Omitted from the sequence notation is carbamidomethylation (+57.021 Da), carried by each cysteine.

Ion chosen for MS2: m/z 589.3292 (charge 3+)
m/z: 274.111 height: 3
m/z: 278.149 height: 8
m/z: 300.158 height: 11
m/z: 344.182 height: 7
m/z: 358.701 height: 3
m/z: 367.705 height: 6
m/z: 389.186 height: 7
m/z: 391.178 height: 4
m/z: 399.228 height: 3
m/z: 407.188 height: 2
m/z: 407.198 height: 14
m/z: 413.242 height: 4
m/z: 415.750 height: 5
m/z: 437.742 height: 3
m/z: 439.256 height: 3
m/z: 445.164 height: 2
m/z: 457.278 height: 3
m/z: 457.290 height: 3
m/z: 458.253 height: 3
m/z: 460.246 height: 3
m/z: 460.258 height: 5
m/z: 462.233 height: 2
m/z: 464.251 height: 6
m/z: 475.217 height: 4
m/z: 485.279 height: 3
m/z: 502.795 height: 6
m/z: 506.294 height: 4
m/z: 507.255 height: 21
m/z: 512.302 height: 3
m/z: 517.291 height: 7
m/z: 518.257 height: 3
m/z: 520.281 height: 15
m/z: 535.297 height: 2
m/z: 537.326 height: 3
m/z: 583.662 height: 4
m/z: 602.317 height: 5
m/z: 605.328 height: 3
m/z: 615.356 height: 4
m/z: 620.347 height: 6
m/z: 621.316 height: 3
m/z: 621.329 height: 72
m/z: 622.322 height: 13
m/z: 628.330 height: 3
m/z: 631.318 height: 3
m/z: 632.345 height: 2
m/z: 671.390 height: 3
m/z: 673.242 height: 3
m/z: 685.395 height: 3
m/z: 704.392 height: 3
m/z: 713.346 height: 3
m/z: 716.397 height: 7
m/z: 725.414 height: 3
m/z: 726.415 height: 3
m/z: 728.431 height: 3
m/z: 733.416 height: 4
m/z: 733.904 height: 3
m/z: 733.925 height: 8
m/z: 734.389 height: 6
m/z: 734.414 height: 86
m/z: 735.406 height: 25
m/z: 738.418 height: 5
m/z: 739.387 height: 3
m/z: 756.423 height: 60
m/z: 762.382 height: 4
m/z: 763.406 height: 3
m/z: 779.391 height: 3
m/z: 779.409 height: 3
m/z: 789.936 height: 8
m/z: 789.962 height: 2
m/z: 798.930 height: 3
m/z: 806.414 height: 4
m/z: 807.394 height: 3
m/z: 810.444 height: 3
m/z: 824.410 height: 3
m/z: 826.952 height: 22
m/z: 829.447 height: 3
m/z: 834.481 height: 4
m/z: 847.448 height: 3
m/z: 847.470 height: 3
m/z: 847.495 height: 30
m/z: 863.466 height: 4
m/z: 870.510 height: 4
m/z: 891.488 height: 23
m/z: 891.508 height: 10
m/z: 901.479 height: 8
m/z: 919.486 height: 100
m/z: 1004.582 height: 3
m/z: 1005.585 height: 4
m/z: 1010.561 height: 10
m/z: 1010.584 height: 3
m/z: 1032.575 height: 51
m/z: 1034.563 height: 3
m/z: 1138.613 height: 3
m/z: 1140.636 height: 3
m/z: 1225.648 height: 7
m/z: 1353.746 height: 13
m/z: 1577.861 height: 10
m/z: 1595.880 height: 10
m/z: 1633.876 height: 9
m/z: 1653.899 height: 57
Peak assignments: 278.149 (y2), 407.198 (y3), 520.281 (y4), 621.329 (y5), 734.414 (y6), 367.705 (y6++), 847.495 (y7), 1010.561 (y8), 1138.613 (y10), 1225.648 (y11), 1353.746 (y12), 733.925 (y13++), 1595.880 (y14), 826.952 (y15++), 300.158 (b3), 413.242 (b4), 685.395 (b7), 756.423 (b8), 919.486 (b9), 460.246 (b9++), 1032.575 (b10), 810.444 (b15++), 389.186 (y3-H2O), 716.397 (y6-H2O), 358.701 (y6-H2O++), 725.414 (y13-NH3++), 1577.861 (y14-H2O), 789.936 (y14-NH3++), 738.418 (b8-H2O), 739.387 (b8-NH3), 901.479 (b9-H2O), 671.390 (b13-H2O++), 728.431 (a8), 1004.582 (a10), 583.662 (p-NH3+++), 344.182 (int TLE), 1005.585 (a10 13C)
Peptide call: LGELKSGAYLLTLEMK 99%
Modifications: none | Elemental formula: C80H136N18O24S | Calculated monoisotopic mass: 1764.9696 Da | Error: -2.1 ppm | Backbone bonds with an ion: 15 of 15 | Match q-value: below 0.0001

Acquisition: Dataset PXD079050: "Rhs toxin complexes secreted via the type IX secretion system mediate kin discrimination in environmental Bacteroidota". organism=Chryseobacterium nematophagum. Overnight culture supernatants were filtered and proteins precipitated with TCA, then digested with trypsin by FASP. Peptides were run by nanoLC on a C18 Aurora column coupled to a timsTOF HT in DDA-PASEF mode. Sample conditions: material: culture supernatant (secreted proteins); genotype: wild type; time: overnight culture; extract: TCA precipitation. Enzyme used for proteolysis: trypsin. Spectra were acquired on timsTOF HT.